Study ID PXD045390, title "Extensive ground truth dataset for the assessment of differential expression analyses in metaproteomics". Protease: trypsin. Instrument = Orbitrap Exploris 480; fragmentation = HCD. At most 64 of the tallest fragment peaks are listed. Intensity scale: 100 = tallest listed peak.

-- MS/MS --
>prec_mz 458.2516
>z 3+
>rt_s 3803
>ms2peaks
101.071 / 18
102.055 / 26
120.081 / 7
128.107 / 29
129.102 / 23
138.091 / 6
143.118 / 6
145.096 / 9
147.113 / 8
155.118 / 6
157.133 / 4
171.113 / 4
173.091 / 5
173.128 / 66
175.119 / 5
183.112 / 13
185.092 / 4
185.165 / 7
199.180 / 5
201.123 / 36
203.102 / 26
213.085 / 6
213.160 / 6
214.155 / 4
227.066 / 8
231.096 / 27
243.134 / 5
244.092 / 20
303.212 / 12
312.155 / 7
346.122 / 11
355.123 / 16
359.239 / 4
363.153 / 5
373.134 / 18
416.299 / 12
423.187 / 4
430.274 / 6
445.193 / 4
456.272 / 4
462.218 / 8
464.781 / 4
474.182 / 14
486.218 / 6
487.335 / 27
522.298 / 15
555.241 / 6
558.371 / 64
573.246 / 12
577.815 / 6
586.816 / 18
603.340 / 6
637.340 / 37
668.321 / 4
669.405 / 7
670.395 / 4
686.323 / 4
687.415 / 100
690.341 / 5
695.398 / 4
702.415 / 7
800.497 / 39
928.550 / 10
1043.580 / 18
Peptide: VTEDQIEAAIRK - very strong, 99%
Modifications: none
Formula: C58H101N17O21
Calculated monoisotopic mass: 1371.7358 Da
Error: -2.1 ppm
Intensity explained: 82%
Ions assigned:
- 101.07: Q immonium
- 102.06: E immonium
- 129.10: y1-H2O
- 147.11: y1
- 173.13: a2
- 183.11: b2-H2O
- 201.12: b2
- 203.10: internal TE-CO
- 213.09: internal TE-H2O
- 231.10: internal TE
- 243.13: internal IE
- 244.09: internal DQ
- 303.21: y2
- 312.16: b3-H2O
- 346.12: internal TED
- 355.12: internal EDQ-H2O
- 373.13: internal EDQ
- 416.30: y3
- 445.19: b4
- 456.27: y8-NH3 2+
- 464.78: y8 2+
- 474.18: internal TEDQ
- 486.22: internal EDQI
- 487.34: y4
- 522.30: y9 2+
- 555.24: b5-H2O
- 558.37: y5
- 573.25: b5
- 577.82: y10-H2O 2+
- 586.82: y10 2+
- 637.34: y11 2+
- 668.32: b6-H2O
- 669.41: y6-H2O
- 670.40: y6-NH3
- 687.42: y6
- 800.50: y7
- 928.55: y8
- 1043.58: y9